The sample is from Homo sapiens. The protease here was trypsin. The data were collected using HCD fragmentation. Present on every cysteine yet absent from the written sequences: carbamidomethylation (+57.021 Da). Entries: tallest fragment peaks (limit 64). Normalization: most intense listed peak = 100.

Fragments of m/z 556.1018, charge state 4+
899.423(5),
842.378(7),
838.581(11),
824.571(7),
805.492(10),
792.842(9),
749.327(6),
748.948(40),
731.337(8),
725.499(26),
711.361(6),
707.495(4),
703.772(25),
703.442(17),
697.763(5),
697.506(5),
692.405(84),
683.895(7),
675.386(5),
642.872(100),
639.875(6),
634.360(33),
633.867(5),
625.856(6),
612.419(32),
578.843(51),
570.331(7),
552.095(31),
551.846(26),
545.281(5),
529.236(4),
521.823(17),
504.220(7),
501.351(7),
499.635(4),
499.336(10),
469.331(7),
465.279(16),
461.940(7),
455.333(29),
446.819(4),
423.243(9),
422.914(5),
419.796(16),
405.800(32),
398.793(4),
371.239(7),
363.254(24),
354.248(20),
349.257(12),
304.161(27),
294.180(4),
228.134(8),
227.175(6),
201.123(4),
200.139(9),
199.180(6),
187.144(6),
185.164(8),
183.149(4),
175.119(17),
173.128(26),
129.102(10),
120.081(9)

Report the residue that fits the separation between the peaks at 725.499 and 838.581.
That is a gap of 113.082, so it matches leucine or isoleucine (L/I) (residue mass 113.084).

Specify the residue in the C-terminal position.
R, arginine.

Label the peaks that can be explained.
y1	175.119
a2	187.144
int. LL-28	199.180
int. VQ-28	200.139
int. LL	227.175
int. VQ	228.134
y2	304.161
b6-18(2+)	354.248
b6(2+)	363.254
b3	371.239
b7(2+)	419.796
y11(3+)	461.940
y7(2+)	465.279
b8(2+)	469.331
int. TRLK	499.336
y12(3+)	499.635
y8(2+)	521.823
parent-17(4+)	551.846
parent-17(4+)+i	552.095
y9-17(2+)	570.331
y9(2+)	578.843
b5	612.419
y10-18(2+)	633.867
y10-17(2+)	634.360
y10(2+)	642.872
y11-17(2+)	683.895
y11(2+)	692.405
a6	697.506
y17(3+)	703.442
y17(3+)+i	703.772
b6-18	707.495
b6	725.499
y12(2+)	748.948
y13(2+)	805.492
b7	838.581

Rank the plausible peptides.
- ITRLKLLVQNILKRVEER	99%

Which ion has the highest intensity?
m/z 642.872: y10(2+), the last 10 residues (QNILKRVEER), charge 2+.

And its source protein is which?
Ephexin-1 (NGEF, Q8N5V2), residues 416 to 433.